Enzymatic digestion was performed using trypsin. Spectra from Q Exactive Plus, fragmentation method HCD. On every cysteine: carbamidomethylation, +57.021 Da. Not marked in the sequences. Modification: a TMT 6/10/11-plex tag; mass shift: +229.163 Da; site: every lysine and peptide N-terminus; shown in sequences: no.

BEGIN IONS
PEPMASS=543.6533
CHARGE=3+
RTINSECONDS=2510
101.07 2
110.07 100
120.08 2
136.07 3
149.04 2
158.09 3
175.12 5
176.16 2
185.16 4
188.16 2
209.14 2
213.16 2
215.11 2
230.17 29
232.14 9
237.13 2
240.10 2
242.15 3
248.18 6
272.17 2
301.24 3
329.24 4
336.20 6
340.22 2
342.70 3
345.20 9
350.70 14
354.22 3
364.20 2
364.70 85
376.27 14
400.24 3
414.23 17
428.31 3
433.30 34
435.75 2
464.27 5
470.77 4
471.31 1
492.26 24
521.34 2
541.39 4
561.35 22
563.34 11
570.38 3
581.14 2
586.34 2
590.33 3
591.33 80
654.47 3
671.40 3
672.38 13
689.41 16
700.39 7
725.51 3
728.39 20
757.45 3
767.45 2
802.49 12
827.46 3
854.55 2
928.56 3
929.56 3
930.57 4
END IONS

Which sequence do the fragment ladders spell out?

The 3+ precursor ion, m/z 543.6533, has neutral mass 1627.938 Da.

y series from the C-terminal end, starting value H2O + H+ (19.018):
y1 376.27: +357.25 = K(+229.16)
y2 433.30: +57.03 = G
y3 561.35: +128.05 = Q
y4 689.41: +128.06 = Q
y5 802.49: +113.08 = L/I
What is left from the last y ion to MH+: 826.46 = an unresolved gap

b series, read from the N-terminus, starting from a proton (1.007):
b1 345.20: +344.19 = D with the terminal +229.16
b2 492.26: +147.06 = F
b3 591.33: +99.07 = V
b4 728.39: +137.06 = H
b5 827.46: +99.07 = V

The matched sequence, DFVHVIQQGK, has a theoretical mass of 1627.945 Da. These steps cannot tell L from I.

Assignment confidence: near certain, 99%
Labelled peaks:
- y1+ +K, 376.27
- y2+ +G, 433.30
- y3+ +Q, 561.35
- y4+ +Q, 689.41
- y5+ +I, 802.49
- b1+ +D, 345.20
- b2+ +F, 492.26
- b3+ +V, 591.33
- b4+ +H, 728.39
- b4++, 364.70
- b5+ +V, 827.46
- b5++, 414.23
- b6++ +I, 470.77
- y4-H2O+, 671.40
- y4-NH3+, 672.38
- a2+, 464.27
- a3+, 563.34
- a4+, 700.39
- internal-VI-CO, 185.16
- internal-VH-CO, 209.14
- internal-VI, 213.16
- internal-VH, 237.13
- internal-IQ, 242.15
- internal-VHV, 336.20
- imm Q, 101.07
- imm H, 110.07
- imm F, 120.08
- intact tag, 230.17